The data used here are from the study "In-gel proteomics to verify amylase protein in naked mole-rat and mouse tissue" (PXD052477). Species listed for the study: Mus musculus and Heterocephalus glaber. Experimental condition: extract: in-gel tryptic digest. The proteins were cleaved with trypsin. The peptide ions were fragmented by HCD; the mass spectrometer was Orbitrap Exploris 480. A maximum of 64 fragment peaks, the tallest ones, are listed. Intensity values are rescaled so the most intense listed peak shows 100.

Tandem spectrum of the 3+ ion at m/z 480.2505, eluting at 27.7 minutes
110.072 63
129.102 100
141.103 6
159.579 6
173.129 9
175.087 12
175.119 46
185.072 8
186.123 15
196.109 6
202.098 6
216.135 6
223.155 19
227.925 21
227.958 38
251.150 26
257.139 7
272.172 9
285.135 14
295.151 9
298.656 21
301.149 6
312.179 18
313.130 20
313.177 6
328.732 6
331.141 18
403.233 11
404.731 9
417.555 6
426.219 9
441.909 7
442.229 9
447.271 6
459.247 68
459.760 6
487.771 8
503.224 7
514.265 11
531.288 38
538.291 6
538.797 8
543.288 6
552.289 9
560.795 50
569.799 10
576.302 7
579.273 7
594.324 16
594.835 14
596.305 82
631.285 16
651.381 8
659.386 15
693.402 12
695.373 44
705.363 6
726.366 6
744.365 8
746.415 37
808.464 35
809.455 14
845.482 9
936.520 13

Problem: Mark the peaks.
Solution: y1 +R 175.119; y2 +H 312.179; y3 +F 459.247; y4 +H 596.305; y4(2+) 298.656; y5 +V 695.373; y6 +I 808.464; y6(2+) 404.731; y7 +Q 936.520; y8(2+) +W[Oxidation] 569.799; y10(3+) +GK 441.909; b3 +DGK 301.149; b4 +W[Oxidation] 503.224; b5 +Q 631.285; b6 +I 744.365; y2-NH3 295.151; y4-NH3 579.273; b6-H2O 726.366; internal-GK 186.123; internal-HF-CO 257.139; internal-HF 285.135; internal-W[Oxidation]Q 331.141; Imm-H 110.072

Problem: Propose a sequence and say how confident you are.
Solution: DGKW[Oxidation]QIVHFHR
P(correct): 90%
Other candidates: none found